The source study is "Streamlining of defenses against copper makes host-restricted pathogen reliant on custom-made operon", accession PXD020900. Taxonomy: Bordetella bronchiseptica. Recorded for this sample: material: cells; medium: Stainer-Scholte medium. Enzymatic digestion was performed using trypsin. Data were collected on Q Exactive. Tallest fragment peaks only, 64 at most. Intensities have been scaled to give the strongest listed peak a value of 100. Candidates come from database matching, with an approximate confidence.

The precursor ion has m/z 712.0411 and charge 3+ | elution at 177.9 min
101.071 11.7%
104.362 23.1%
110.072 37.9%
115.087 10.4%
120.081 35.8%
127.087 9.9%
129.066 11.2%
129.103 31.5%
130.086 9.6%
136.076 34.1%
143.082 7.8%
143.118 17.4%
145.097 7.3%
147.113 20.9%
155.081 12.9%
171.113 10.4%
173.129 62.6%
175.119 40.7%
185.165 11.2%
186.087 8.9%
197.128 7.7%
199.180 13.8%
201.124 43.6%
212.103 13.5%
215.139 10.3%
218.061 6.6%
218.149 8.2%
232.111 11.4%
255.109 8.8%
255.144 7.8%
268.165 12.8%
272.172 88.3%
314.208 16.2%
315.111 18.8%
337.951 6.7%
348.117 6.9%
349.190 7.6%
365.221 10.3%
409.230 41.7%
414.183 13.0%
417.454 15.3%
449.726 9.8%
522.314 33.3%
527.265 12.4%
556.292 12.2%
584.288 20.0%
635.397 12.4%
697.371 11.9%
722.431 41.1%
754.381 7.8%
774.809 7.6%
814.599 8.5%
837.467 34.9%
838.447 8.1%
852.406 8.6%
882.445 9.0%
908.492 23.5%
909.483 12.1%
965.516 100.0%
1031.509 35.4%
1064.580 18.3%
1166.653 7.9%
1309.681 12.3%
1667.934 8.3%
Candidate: LGPGC[Carbamidomethyl]VIGAGSTVGADSLLHPR [very high, 99%]
Mods: carbamidomethylation on C5; Chemical formula: C91H152N28O29S; Theoretical neutral mass: 2133.1001 Da; Intensity explained: 67%; Cleavages seen: 17 of 21; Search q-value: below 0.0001; From protein: UDP-3-O-acylglucosamine N-acyltransferase (lpxD, Q7WJ84); Location: 159-180; Organism: Bordetella bronchiseptica
Assigned peaks: int(GA-CO) at 101.071; imm(H) at 110.072; int(GP-CO) at 127.087; int(GA) at 129.066; a2 at 143.118; int(GP) at 155.081; b2 at 171.113; int(TV-CO) at 173.129; y1 at 175.119; int(GAG) at 186.087; int(TV) at 201.124; int(GPG) at 212.103; int(GC[Carbamidomethyl]) at 218.061; y2-NH3 at 255.144; b3 at 268.165; y2 at 272.172; int(SLL) at 314.208; int(PGC[Carbamidomethyl]) at 315.111; y3 at 409.230; int(PGC[Carbamidomethyl]V) at 414.183; y4 at 522.314; int(PGC[Carbamidomethyl]VI) at 527.265; a6 at 556.292; b6 at 584.288; y5 at 635.397; b7 at 697.371; y6 at 722.431; b8 at 754.381; y7 at 837.467; b10 at 882.445; y8 at 908.492; y9 at 965.516; y10 at 1064.580; y13 at 1309.681